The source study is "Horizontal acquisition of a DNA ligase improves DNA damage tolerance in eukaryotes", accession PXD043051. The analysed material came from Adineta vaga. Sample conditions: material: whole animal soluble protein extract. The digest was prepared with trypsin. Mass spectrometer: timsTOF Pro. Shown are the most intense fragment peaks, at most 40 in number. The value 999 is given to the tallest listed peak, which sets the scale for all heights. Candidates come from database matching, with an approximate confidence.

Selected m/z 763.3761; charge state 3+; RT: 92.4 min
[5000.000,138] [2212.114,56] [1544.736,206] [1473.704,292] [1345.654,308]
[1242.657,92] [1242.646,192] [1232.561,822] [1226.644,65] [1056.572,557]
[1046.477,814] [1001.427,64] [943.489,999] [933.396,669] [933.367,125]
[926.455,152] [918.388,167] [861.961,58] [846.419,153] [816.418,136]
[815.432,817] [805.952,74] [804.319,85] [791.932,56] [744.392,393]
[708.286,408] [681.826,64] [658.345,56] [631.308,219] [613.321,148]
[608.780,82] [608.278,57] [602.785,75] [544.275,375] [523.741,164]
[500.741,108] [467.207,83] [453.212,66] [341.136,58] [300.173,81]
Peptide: KYGDEDPQLWIQALSYFSK - very strong
PTMs: none
Calculated monoisotopic mass: 2287.1161 Da
Backbone bonds with an ion: 9 of 18
Assignments: {"internal-LW": 300.173, "b(8)++": 467.207, "b(9)++": 523.741, "y(4)": 544.275, "b(10)-NH3++": 608.278, "b(10)-NH3++ 13C": 608.780, "y(10)-NH3++": 613.321, "y(5)": 631.308, "b(6)": 708.286, "y(6)": 744.392, "y(7)": 815.432, "y(8)-NH3": 926.455, "b(8)": 933.396, "y(8)": 943.489, "b(9)": 1046.477, "y(9)": 1056.572, "b(10)": 1232.561, "y(10)": 1242.646, "b(11)": 1345.654, "b(12)": 1473.704, "b(13)": 1544.736}